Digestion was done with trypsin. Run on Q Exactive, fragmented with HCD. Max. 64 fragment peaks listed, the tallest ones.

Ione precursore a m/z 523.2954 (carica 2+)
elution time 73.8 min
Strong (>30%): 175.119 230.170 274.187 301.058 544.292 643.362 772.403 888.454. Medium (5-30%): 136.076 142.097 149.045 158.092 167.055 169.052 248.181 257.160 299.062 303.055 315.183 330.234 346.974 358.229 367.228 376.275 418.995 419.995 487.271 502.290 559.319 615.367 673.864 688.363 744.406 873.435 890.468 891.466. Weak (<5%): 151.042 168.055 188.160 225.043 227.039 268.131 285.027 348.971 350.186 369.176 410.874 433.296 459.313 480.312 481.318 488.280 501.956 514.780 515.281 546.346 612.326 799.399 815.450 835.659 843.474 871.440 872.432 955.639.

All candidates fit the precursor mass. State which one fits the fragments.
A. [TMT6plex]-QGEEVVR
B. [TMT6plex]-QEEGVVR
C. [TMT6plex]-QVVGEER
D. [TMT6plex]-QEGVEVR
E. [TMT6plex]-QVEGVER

The answer is D, [TMT6plex]-QEGVEVR.

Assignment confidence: 0.99
Annotated peaks: y1 at 175.119, y2 at 274.187, y5 at 559.319, y6 at 688.363, b1 at 358.229, b2 at 487.271, b3 at 544.292, b4 at 643.362, b5 at 772.403, y1-NH3 at 158.092, y2-NH3 at 257.160, a1 at 330.234, a4 at 615.367, a5 at 744.406, parent-NH3^2+ at 514.780, tag ion at 230.170, parent-NH3^2+ M+1 at 515.281